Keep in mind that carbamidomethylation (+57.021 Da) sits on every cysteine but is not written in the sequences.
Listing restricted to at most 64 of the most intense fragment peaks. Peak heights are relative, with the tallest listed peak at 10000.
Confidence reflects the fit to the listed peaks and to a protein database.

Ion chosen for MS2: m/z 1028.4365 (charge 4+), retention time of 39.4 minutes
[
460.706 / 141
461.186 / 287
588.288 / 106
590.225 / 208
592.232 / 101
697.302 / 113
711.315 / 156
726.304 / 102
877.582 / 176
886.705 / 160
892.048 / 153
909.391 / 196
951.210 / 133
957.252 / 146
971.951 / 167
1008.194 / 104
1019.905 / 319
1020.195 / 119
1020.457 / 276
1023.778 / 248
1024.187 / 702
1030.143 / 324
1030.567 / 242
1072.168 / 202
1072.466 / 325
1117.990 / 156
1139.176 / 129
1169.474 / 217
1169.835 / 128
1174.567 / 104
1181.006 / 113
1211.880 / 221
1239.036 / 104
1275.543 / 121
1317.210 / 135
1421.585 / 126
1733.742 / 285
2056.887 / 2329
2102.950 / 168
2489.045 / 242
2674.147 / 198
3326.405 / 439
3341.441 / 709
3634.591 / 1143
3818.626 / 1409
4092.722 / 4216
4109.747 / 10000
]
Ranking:
#1 QYWEYQFQHQPSQEECEGSSLSAVFEHFAM[Oxidation]MQR (very low)
#2 QYWEYQFQHQPSQEECEGSSLSAVFEHFAMM[Oxidation]QR (very low)
Fragment annotation (best match):
461.186  b_3-NH3
590.225  b_4-NH3
971.951  y_17^2
1024.187  p-NH3^4
1169.474  b_18-NH3^2
1181.006  y_20^2
1421.585  b_10-NH3
1733.742  b_13-NH3
2102.950  y_18
2489.045  y_21
3341.441  y_28

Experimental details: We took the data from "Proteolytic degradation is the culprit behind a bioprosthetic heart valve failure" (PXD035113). Source species: Homo sapiens. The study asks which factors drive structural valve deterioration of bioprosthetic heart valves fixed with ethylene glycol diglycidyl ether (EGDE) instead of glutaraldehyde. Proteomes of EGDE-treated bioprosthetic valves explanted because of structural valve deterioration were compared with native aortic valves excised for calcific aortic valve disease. The digesting enzyme was trypsin. Instrument used: maXis.